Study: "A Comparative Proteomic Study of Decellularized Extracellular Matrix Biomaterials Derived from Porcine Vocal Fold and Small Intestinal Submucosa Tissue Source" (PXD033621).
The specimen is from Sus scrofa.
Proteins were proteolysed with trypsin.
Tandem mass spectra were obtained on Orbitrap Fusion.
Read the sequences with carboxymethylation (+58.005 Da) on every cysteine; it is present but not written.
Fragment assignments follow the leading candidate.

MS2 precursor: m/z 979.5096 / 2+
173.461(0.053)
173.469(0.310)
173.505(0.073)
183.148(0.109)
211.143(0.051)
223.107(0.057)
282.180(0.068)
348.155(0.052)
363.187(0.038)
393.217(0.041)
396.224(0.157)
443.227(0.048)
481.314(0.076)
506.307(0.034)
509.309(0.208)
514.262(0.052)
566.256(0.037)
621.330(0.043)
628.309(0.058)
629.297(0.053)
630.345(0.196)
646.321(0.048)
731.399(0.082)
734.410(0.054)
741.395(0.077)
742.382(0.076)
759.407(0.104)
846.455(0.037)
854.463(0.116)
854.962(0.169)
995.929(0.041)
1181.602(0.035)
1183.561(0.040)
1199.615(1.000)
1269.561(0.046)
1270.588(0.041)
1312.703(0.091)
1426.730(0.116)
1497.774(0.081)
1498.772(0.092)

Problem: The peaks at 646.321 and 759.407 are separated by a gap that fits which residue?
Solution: The match is leucine or isoleucine (L/I): gap 113.086, residue mass 113.084.

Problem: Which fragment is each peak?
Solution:
363.187  y3
630.345  y6
731.399  y7
1199.615  y11
1312.703  y12
1426.730  y13
1497.774  y14
854.463  y16++
348.155  b3
646.321  b6
759.407  b7
1181.602  y11-H2O
443.227  b4-H2O
514.262  b5-H2O
628.309  b6-H2O
629.297  b6-NH3
741.395  b7-H2O
742.382  b7-NH3
223.107  a2
183.148  PI-CO internal
211.143  PI internal
282.180  PIA internal
396.224  PIAN internal
509.309  PIANI internal
854.962  y16++ isotope
1498.772  y14 isotope

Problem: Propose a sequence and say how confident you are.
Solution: {"SYPIANIPEELTPVATDK": "99%"}

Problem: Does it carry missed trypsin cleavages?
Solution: There are none.

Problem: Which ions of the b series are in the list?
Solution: b3, b6 and b7.

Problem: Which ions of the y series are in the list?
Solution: y3, y6, y7, y11, y12, y13, y14 and y16.

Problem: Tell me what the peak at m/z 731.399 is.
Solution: What appears at m/z 731.399 is y7, namely the last 7 residues (TPVATDK), charge 1+.